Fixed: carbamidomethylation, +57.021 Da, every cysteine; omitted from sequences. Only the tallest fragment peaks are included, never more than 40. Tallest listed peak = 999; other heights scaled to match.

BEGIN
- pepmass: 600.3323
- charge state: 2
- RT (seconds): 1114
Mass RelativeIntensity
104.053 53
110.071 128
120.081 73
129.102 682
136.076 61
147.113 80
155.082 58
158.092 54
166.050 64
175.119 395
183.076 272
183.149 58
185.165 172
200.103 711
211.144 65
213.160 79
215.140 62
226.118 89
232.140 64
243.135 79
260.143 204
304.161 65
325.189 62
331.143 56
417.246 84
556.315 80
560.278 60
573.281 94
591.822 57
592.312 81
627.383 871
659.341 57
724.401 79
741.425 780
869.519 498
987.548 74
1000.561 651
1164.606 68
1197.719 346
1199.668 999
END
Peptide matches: {"AQMKNPILER": "99%"}
Modified residues: none; Theoretical neutral mass: 1198.6492 Da; Error: +0.7 ppm; Bonds covered: 7 of 9; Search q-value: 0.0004; Source protein: Syntaxin-binding protein 1 (Stxbp1, O08599); Location: 162-171; Species: Mus musculus; Neutral mass: 1198.650 Da; Residues whose order the peaks leave open: A1-Q2, P6-I7
What each peak is: M immonium = 104.05; y1-NH3 = 158.09; y1 = 175.12; b2-NH3 = 183.08; internal PI-CO = 183.15; b2 = 200.10; internal PI = 211.14; internal LE-CO = 215.14; internal LE = 243.14; internal MK = 260.14; y2 = 304.16; internal NPI = 325.19; b3 = 331.14; y3 = 417.25; b5 = 573.28; parent-NH3(2+) = 591.82; y5 = 627.38; y6-NH3 = 724.40; y6 = 741.43; y7 = 869.52; y8 = 1000.56

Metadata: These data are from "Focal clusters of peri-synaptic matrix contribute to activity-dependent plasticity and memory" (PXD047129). The origin of the sample is Mus musculus. Proteolytic enzyme: trypsin. Instrument: Q Exactive HF.